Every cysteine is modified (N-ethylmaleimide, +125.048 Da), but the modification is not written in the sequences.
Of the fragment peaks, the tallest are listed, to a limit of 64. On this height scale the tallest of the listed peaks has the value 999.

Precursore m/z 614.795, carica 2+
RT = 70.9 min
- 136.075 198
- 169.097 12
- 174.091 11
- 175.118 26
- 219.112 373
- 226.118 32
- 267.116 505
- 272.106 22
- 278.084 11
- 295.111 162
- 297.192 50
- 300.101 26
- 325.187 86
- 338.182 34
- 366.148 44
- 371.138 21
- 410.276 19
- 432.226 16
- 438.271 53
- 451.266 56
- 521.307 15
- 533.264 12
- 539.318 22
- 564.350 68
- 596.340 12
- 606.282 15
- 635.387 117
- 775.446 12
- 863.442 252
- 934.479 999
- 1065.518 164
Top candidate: YMACALLYR (confidence 0.99)
PTMs: only the fixed ones; Molecular formula: C56H85N13O14S2; Explained intensity: 79%; Bonds covered: 8 of 8; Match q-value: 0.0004
Peak identities:
y1	175.118
y2	338.182
y3	451.266
y4	564.350
y5	635.387
y6	863.442
y6²⁺	432.226
y7	934.479
y8	1065.518
y8²⁺	533.264
b2	295.111
b3	366.148
a2	267.116
p-NH3²⁺	606.282
internal AC-CO	272.106
internal AC	300.101
internal ACA	371.138
Imm-Y	136.075

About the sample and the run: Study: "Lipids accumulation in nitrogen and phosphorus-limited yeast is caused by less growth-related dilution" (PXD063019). Organisms in this study: Yarrowia lipolytica and Rhodotorula toruloides. Digest: trypsin. Precursor fragmentation: HCD.